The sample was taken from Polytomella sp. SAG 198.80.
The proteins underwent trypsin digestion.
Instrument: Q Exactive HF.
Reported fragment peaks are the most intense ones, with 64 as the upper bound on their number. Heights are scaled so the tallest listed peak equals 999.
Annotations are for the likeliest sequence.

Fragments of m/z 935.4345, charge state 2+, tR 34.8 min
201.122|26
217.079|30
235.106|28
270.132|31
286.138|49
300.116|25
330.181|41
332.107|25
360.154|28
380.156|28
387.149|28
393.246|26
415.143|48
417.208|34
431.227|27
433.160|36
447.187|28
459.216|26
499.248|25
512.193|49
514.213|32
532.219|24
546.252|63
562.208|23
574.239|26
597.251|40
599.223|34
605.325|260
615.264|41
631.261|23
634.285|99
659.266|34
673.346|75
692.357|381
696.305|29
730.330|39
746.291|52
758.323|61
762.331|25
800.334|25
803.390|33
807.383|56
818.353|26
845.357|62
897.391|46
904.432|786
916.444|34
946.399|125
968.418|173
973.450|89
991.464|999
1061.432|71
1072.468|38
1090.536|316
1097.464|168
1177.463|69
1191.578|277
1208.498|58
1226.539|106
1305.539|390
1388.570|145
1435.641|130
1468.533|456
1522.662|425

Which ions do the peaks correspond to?
393.246 [y3]; 605.325 [y5]; 692.357 [y6]; 807.383 [y7]; 904.432 [y8]; 991.464 [y9]; 1090.536 [y10]; 1191.578 [y11]; 1435.641 [y13]; 1522.662 [y14]; 235.106 [b2]; 973.450 [y9-H2O]; 330.181 [b3-H2O]; 417.208 [b4-H2O]; 546.252 [b5-H2O]; 762.331 [b7-H2O]; 201.122 [int. SI]; 217.079 [int. SE]; 300.116 [int. SPD]; 332.107 [int. SED]; 360.154 [int. PDF]; 387.149 [int. SPDS]; 415.143 [int. DSPD]; 447.187 [int. SPDF]; 459.216 [int. PDFV]; 512.193 [int. PDSPD]; 659.266 [int. PDSPDF]

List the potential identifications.
FSISEDTVSPDSPDFVK
Reliability: very strong, 99%

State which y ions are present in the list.
y3, y5, y6, y7, y8, y9, y10, y11, y13 and y14.

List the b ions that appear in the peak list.
b2.